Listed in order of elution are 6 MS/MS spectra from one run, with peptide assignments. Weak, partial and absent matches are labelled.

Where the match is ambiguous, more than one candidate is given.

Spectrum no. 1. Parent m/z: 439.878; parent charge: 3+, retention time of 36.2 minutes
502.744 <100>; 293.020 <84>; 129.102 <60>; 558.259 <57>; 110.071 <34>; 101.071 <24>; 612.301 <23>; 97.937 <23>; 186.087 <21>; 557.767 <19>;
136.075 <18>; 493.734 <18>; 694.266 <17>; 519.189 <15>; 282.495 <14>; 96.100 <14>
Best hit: GQQPGTHGHWGR
Certainty: 80%
Competing matches: another sequence or form (20%)
Labelled peaks:
502.744 <100> (y9++); 293.020 <84> (unknown); 129.102 <60> (unknown); 558.259 <57> (y10-NH3++); 110.071 <34> (Imm-H); 101.071 <24> (Imm-Q); 612.301 <23> (y5+); 97.937 <23> (unknown); 186.087 <21> (b2+); 557.767 <19> (y10-H2O++);
136.075 <18> (unknown); 493.734 <18> (y9-H2O++); 694.266 <17> (unknown); 519.189 <15> (unknown); 282.495 <14> (unknown); 96.100 <14> (unknown)

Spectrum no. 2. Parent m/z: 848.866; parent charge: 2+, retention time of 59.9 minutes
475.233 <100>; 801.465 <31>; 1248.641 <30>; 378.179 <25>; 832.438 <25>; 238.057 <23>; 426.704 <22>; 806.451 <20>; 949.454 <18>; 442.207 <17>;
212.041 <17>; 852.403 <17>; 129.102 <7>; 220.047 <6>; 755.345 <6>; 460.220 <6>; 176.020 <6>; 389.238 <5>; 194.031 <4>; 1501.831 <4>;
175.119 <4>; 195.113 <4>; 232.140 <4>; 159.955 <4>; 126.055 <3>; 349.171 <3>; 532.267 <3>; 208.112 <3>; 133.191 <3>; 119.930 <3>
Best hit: no peptide assigned

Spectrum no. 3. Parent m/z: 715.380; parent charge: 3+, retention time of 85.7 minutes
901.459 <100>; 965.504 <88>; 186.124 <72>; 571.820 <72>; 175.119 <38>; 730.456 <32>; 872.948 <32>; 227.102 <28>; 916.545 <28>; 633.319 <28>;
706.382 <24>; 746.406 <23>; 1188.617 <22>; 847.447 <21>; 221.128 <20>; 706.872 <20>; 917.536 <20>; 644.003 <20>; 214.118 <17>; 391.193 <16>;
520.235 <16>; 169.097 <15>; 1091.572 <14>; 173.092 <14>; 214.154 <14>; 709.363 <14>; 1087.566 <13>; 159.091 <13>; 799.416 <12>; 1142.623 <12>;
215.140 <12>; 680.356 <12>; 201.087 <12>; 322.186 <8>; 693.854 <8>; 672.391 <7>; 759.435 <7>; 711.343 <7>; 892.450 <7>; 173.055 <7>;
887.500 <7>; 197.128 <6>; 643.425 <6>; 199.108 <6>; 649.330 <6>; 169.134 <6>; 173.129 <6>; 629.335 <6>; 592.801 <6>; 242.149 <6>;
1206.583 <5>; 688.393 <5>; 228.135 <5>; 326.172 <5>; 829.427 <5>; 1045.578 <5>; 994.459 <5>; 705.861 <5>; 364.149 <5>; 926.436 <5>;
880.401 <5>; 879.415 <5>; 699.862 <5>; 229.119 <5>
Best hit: no confident match

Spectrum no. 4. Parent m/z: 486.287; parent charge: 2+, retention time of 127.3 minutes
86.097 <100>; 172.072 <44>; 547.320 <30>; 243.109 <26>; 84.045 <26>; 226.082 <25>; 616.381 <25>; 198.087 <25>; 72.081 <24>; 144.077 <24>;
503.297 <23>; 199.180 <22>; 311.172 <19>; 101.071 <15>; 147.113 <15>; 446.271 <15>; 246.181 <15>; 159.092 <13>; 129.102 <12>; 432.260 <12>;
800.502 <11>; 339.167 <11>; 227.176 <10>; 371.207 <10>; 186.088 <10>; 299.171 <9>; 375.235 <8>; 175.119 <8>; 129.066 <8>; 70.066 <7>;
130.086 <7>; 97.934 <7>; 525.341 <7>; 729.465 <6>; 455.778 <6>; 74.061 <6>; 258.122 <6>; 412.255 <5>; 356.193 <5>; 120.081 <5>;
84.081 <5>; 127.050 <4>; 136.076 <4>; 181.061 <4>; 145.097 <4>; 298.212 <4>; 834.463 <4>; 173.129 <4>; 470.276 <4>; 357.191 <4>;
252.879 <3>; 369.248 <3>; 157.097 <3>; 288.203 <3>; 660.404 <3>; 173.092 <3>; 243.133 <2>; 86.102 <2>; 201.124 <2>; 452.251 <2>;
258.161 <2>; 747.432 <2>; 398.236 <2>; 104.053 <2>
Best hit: NGALTVLQR
Certainty: 30%
Competing matches: another sequence or form (70%)
Labelled peaks:
86.097 <100> (Imm-L/I); 172.072 <44> (b2+); 547.320 <30> (unknown); 243.109 <26> (b3+); 84.045 <26> (Imm-Q-NH3); 226.082 <25> (b3-NH3+); 616.381 <25> (y5+); 198.087 <25> (unknown); 72.081 <24> (Imm-V); 144.077 <24> (a2+);
503.297 <23> (unknown); 199.180 <22> (unknown); 311.172 <19> (unknown); 101.071 <15> (Imm-Q); 147.113 <15> (unknown); 446.271 <15> (unknown); 246.181 <15> (unknown); 159.092 <13> (unknown); 129.102 <12> (unknown); 432.260 <12> (unknown);
800.502 <11> (y7+); 339.167 <11> (b4-NH3+); 227.176 <10> (unknown); 371.207 <10> (unknown); 186.088 <10> (unknown); 299.171 <9> (unknown); 375.235 <8> (unknown); 175.119 <8> (y1+); 129.066 <8> (int GA); 70.066 <7> (unknown);
130.086 <7> (unknown); 97.934 <7> (unknown); 525.341 <7> (unknown); 729.465 <6> (y6+); 455.778 <6> (unknown); 74.061 <6> (Imm-T); 258.122 <6> (unknown); 412.255 <5> (unknown); 356.193 <5> (b4+); 120.081 <5> (unknown);
84.081 <5> (unknown); 127.050 <4> (unknown); 136.076 <4> (unknown); 181.061 <4> (unknown); 145.097 <4> (unknown); 298.212 <4> (unknown); 834.463 <4> (unknown); 173.129 <4> (int TV-CO); 470.276 <4> (unknown); 357.191 <4> (unknown);
252.879 <3> (unknown); 369.248 <3> (unknown); 157.097 <3> (unknown); 288.203 <3> (unknown); 660.404 <3> (unknown); 173.092 <3> (unknown); 243.133 <2> (unknown); 86.102 <2> (unknown); 201.124 <2> (int TV); 452.251 <2> (unknown);
258.161 <2> (unknown); 747.432 <2> (unknown); 398.236 <2> (unknown); 104.053 <2> (unknown)

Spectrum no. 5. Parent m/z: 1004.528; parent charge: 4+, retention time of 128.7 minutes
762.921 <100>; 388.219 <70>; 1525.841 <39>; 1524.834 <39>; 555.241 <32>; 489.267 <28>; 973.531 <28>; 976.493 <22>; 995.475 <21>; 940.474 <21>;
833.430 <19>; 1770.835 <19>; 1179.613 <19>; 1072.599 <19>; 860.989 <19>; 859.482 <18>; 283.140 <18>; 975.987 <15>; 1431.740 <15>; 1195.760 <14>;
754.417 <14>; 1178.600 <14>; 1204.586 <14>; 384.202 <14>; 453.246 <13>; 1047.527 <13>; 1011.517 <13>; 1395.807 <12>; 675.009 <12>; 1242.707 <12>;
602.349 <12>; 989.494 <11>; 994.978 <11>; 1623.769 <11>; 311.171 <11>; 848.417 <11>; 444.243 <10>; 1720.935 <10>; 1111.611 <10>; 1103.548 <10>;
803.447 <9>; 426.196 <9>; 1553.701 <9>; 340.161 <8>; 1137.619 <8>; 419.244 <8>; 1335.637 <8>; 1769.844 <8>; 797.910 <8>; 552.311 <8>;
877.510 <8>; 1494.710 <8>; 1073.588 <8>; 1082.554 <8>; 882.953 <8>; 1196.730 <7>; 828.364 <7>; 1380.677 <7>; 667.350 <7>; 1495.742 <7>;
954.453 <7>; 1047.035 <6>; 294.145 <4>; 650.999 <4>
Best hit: unidentified

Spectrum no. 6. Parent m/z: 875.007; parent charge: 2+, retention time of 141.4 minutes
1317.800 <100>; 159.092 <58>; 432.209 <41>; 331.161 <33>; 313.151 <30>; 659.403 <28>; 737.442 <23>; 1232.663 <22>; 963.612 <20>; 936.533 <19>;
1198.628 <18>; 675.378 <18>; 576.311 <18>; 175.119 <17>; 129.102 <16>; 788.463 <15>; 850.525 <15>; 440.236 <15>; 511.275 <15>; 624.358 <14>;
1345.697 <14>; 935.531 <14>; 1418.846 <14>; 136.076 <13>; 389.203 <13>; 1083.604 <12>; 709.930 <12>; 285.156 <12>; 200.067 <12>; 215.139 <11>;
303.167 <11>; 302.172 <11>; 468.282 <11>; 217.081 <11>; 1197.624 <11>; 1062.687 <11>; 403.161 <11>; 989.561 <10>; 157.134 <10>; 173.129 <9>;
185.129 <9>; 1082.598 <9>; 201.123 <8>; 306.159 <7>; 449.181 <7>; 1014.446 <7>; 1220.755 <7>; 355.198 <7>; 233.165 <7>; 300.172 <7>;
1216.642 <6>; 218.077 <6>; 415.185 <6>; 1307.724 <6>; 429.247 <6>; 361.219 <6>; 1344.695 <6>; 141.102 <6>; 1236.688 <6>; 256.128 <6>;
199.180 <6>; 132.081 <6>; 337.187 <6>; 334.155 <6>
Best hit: no confident match

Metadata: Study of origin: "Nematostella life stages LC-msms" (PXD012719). The analysed material came from Nematostella vectensis. enzyme=trypsin. MS2 spectra: HCD, acquired on Q Exactive.